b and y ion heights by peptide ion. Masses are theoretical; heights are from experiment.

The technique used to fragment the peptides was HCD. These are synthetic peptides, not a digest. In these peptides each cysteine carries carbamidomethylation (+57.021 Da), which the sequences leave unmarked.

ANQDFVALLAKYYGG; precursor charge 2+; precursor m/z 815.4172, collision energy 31
133.061 (I=89)(y2) 186.087 (I=360)(b2) 296.124 (I=298)(y3) 314.146 (I=294)(b3) 429.173 (I=442)(b4)
459.187 (I=132)(y4) 576.241 (I=312)(b5) 587.282 (I=797)(y5) 658.320 (I=1000)(y6) 675.310 (I=303)(b6)
746.347 (I=161)(b7) 771.404 (I=692)(y7) 859.431 (I=171)(b8) 884.488 (I=472)(y8) 955.525 (I=847)(y9)
972.515 (I=125)(b9) 1043.552 (I=104)(b10) 1054.593 (I=305)(y10) 1201.662 (I=174)(y11) 1316.688 (I=151)(y12)
1334.710 (I=196)(b12)

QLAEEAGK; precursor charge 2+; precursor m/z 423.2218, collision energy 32
147.113 (I=880)(y1) 204.134 (I=840)(y2) 275.171 (I=779)(y3) 404.214 (I=375)(y4) 533.257 (I=527)(y5)
604.294 (I=1000)(y6) 717.378 (I=284)(y7)

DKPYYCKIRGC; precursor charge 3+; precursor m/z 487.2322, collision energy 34
179.048 (I=62)(y1) 236.070 (I=18)(y2) 244.129 (I=54)(b2) 253.131 (I=3)(y4++) 317.179 (I=12)(y5++)
341.182 (I=4)(b3) 392.171 (I=85)(y3) 397.194 (I=59)(y6++) 478.726 (I=142)(y7++) 504.245 (I=15)(b4)
505.255 (I=168)(y4) 560.257 (I=201)(y8++) 608.784 (I=1000)(y9++) 633.350 (I=132)(y5) 667.309 (I=7)(b5)
672.831 (I=6)(y10++) 793.381 (I=144)(y6) 956.444 (I=176)(y7) 1119.507 (I=48)(y8)

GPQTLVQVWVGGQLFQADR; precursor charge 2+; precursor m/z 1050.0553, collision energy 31
175.119 (I=421)(y1) 283.140 (I=253)(b3) 290.146 (I=40)(y2) 361.183 (I=70)(y3) 384.188 (I=200)(b4)
489.242 (I=156)(y4) 497.272 (I=218)(b5) 596.340 (I=233)(b6) 636.310 (I=79)(y5) 724.399 (I=75)(b7)
749.394 (I=128)(y6) 823.467 (I=129)(b8) 934.474 (I=219)(y8) 991.496 (I=1000)(y9) 1090.564 (I=471)(y10)
1276.643 (I=947)(y11) 1375.712 (I=436)(y12) 1503.770 (I=440)(y13) 1602.839 (I=296)(y14)

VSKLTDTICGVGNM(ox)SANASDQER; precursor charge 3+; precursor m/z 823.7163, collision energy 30
175.119 (I=260)(y1) 432.220 (I=324)(y3) 529.334 (I=251)(b5) 547.247 (I=159)(y4) 562.735 (I=229)(y10++)
634.279 (I=739)(y5) 644.361 (I=290)(b6) 705.316 (I=682)(y6) 745.409 (I=143)(b7) 746.860 (I=189)(b14++)
806.328 (I=617)(y15++) 819.359 (I=1000)(y7) 858.493 (I=241)(b8) 890.396 (I=618)(y8) 977.428 (I=943)(y9)
1018.524 (I=231)(b9) 1075.545 (I=243)(b10) 1174.614 (I=168)(b11) 1295.528 (I=342)(y12)

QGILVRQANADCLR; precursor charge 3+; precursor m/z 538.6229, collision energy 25
175.119 (I=37)(y1) 186.087 (I=119)(b2) 224.620 (I=10)(y3++) 288.203 (I=25)(y2) 299.171 (I=167)(b3)
317.652 (I=40)(y5++) 334.216 (I=12)(b6++) 374.674 (I=28)(y6++) 398.245 (I=10)(b7++) 410.193 (I=6)(y7++)
412.255 (I=13)(b4) 433.764 (I=12)(b8++) 448.234 (I=183)(y3) 490.785 (I=5)(b9++) 511.324 (I=3)(b5)
526.304 (I=4)(b10++) 552.272 (I=922)(y9++) 563.261 (I=245)(y4) 583.817 (I=5)(b11++) 601.807 (I=1000)(y10++)
634.298 (I=248)(y5) 658.349 (I=982)(y11++) 663.833 (I=7)(b12++) 667.425 (I=22)(b6) 714.891 (I=349)(y12++)
720.375 (I=4)(b13++) 743.401 (I=285)(y13++) 748.341 (I=203)(y6) 795.484 (I=7)(b7) 819.378 (I=32)(y7)
866.521 (I=8)(b8) 947.436 (I=17)(y8)

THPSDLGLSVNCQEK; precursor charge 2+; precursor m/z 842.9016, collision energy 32
147.113 (I=54)(y1) 239.114 (I=1000)(b2) 564.245 (I=94)(y4) 651.310 (I=34)(b6) 678.288 (I=214)(y5)
723.848 (I=150)(y13++) 777.356 (I=79)(y6) 792.378 (I=49)(y14++) 821.415 (I=59)(b8) 864.388 (I=188)(y7)
1034.494 (I=180)(y9) 1147.578 (I=102)(y10) 1262.604 (I=53)(y11) 1349.637 (I=100)(y12) 1446.689 (I=879)(y13)

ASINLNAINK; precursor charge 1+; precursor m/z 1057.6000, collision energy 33
147.113 (I=98)(y1) 159.076 (I=143)(b2) 261.156 (I=797)(y2) 272.160 (I=175)(b3) 374.240 (I=358)(y3)
386.203 (I=660)(b4) 445.277 (I=577)(y4) 499.287 (I=410)(b5) 559.320 (I=571)(y5) 613.330 (I=240)(b6)
672.404 (I=229)(y6) 684.367 (I=1000)(b7) 786.447 (I=282)(y7)

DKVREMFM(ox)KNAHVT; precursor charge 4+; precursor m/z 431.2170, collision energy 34
110.071 (I=826)(imm H) 120.066 (I=1000)(y1) 214.119 (I=25)(y4++) 219.134 (I=243)(y2) 244.129 (I=142)(b2)
250.153 (I=34)(b4++) 314.674 (I=82)(b5++) 335.188 (I=38)(y6++) 343.198 (I=99)(b3) 356.193 (I=189)(y3)
380.195 (I=181)(b6++) 427.230 (I=249)(y4) 453.729 (I=215)(b7++) 482.239 (I=76)(y8++) 493.580 (I=115)(y12+++)
499.299 (I=39)(b4) 501.911 (I=295)(b12+++) 527.246 (I=57)(b8++) 536.278 (I=73)(y13+++) 541.273 (I=197)(y5)
591.294 (I=37)(b9++) 628.341 (I=107)(b5) 669.368 (I=59)(y6) 752.363 (I=58)(b12++) 759.382 (I=150)(b6)
906.450 (I=80)(b7)

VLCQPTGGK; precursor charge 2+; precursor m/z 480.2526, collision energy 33
147.113 (I=290)(y1) 204.134 (I=59)(y2) 213.160 (I=171)(b2) 261.156 (I=148)(y3) 362.203 (I=73)(y4)
373.190 (I=56)(b3) 374.176 (I=99)(y7++) 459.256 (I=1000)(y5) 587.315 (I=103)(y6) 747.345 (I=763)(y7)
860.429 (I=202)(y8)

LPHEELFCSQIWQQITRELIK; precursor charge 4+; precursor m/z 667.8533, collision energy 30
147.113 (I=248)(y1) 211.144 (I=123)(b2) 260.197 (I=149)(y2) 433.724 (I=68)(b7++) 438.922 (I=73)(y10+++)
513.739 (I=85)(b8++) 564.840 (I=192)(y9++) 606.288 (I=182)(b5) 650.680 (I=77)(y15+++) 657.880 (I=1000)(y10++)
714.422 (I=689)(y11++) 719.372 (I=473)(b6) 778.451 (I=267)(y12++) 821.967 (I=715)(y13++) 866.441 (I=389)(b7)
901.983 (I=405)(y14++) 975.517 (I=104)(y15++) 1000.615 (I=108)(y8) 1026.471 (I=103)(b8)

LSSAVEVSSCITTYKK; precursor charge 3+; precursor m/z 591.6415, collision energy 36
147.113 (I=162)(y1) 201.123 (I=625)(b2) 275.208 (I=236)(y2) 288.155 (I=16)(b3) 359.193 (I=63)(b4)
438.271 (I=188)(y3) 457.244 (I=30)(y7++) 458.261 (I=38)(b5) 500.760 (I=31)(y8++) 539.319 (I=253)(y4)
544.276 (I=167)(y9++) 587.304 (I=21)(b6) 593.810 (I=72)(y10++) 640.366 (I=579)(y5) 658.332 (I=94)(y11++)
707.866 (I=69)(y12++) 743.385 (I=21)(y13++) 753.451 (I=227)(y6) 913.481 (I=214)(y7) 1000.513 (I=360)(y8)
1087.545 (I=1000)(y9) 1186.614 (I=409)(y10) 1315.656 (I=327)(y11)

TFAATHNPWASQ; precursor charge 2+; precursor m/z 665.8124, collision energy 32
147.076 (I=906)(y1) 234.108 (I=1000)(y2) 249.123 (I=311)(b2) 305.146 (I=71)(y3) 320.160 (I=183)(b3)
372.177 (I=29)(b7++) 391.198 (I=40)(b4) 420.704 (I=37)(b8++) 491.225 (I=57)(y4) 492.245 (I=51)(b5)
513.743 (I=32)(b9++) 588.278 (I=196)(y5) 629.304 (I=136)(b6) 743.347 (I=620)(b7) 839.379 (I=36)(y7)
840.400 (I=107)(b8) 940.427 (I=24)(y8) 1011.464 (I=48)(y9) 1026.479 (I=160)(b9) 1082.501 (I=80)(y10)
1097.516 (I=189)(b10)